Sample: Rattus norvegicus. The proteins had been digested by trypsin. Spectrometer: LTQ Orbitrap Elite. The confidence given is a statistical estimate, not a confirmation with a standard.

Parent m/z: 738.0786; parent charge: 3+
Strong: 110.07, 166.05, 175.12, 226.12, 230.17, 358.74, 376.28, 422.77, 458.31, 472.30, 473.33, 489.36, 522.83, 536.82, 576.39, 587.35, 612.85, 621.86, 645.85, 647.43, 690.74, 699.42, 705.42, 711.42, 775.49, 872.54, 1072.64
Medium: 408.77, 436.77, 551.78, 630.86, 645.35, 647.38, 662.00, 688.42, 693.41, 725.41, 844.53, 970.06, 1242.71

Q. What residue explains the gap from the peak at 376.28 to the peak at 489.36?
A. Observed difference: 113.08. Matching residue: leucine or isoleucine (L/I). Residue mass: 113.08.

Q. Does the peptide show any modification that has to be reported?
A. Yes, modified as follows: a TMT 6/10/11-plex tag on the N-terminus, a TMT 6/10/11-plex tag on K1, phosphorylation on S7 and a TMT 6/10/11-plex tag on K13.

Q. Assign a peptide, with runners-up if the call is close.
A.
* (+229.16)-K(+229.16)EQVETS(+79.97)PQASLK(+229.16) | 98%

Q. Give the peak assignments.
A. 226.12 [internal PQ]; 230.17 [cleaved tag]; 358.74 [b2++]; 376.28 [y1]; 422.77 [b3++]; 436.77 [y6++]; 472.30 [b4++]; 489.36 [y2]; 536.82 [b5++]; 576.39 [y3]; 587.35 [b6++]; 621.86 [b7-H3PO4++]; 647.43 [y4]; 705.42 [precursor-H3PO4+++]; 775.49 [y5]; 844.53 [b3]; 872.54 [y6]; 1072.64 [b5]; 1242.71 [b7-H3PO4]

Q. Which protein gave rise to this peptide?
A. Histone-lysine N-methyltransferase NSD3 (Nsd3, D3ZK47), residues 602 to 614.

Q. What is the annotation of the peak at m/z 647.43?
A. The peak at m/z 647.43 is the ion y4, which here means the last 4 residues (ASLK), charge 1+.

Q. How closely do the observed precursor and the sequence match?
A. The calculated m/z equals 738.0780; accordingly, the error equals +0.9 ppm.

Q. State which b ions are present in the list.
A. b2, b3, b4, b5 and b6.